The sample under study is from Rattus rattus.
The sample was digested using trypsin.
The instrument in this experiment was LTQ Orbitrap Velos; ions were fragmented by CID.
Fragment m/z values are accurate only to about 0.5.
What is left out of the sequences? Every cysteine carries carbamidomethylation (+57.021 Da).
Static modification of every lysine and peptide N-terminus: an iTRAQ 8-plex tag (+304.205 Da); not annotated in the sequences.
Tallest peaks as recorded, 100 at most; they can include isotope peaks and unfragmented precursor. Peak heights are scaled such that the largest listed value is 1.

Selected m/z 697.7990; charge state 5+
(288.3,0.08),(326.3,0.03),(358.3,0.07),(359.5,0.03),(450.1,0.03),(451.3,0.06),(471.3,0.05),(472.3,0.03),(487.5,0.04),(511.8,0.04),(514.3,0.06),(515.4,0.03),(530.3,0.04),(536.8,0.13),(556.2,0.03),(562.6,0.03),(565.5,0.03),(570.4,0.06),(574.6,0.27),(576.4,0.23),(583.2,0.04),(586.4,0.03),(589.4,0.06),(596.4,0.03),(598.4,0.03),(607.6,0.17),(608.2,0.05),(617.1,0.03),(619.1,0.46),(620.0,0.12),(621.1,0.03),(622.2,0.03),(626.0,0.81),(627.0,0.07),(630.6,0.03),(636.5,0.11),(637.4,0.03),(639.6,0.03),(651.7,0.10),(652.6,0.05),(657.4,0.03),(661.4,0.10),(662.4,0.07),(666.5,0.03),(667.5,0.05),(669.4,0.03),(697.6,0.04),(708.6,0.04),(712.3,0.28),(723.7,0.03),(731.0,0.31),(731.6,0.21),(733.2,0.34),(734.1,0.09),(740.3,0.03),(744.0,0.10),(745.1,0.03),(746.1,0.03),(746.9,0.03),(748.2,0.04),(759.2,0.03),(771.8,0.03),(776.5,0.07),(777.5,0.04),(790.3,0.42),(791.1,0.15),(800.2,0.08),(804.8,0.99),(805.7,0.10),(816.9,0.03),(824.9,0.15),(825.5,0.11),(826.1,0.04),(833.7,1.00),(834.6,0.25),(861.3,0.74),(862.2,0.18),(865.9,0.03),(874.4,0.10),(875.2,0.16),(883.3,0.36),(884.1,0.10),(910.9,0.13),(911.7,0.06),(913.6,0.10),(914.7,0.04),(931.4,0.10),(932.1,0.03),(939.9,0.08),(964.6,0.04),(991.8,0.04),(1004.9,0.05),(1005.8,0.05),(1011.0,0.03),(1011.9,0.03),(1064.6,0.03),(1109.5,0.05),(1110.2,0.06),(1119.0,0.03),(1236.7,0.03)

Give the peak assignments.
y2 at 288.3; y4 at 514.3; b5 2+ at 576.4; y10 2+ at 619.1; b6 2+ at 626.0; y5 at 661.4; b8 2+ at 731.0; y12 2+ at 733.2; y6 at 776.5; y6 isotope at 777.5; y13 2+ at 790.3; b9 2+ at 804.8; y14 2+ at 833.7; b10 2+ at 861.3; y15 2+ at 883.3; b11 2+ at 910.9; y7 at 913.6; y7 isotope at 914.7; y10 at 1236.7

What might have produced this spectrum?
1) EGVKEVPIFLVSNLDPLLHDFPELR (very strong, 99%)

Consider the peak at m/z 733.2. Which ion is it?
The peak at m/z 733.2 belongs to y12 2+, i.e. the last 12 residues (LDPLLHDFPELR), charge 2+.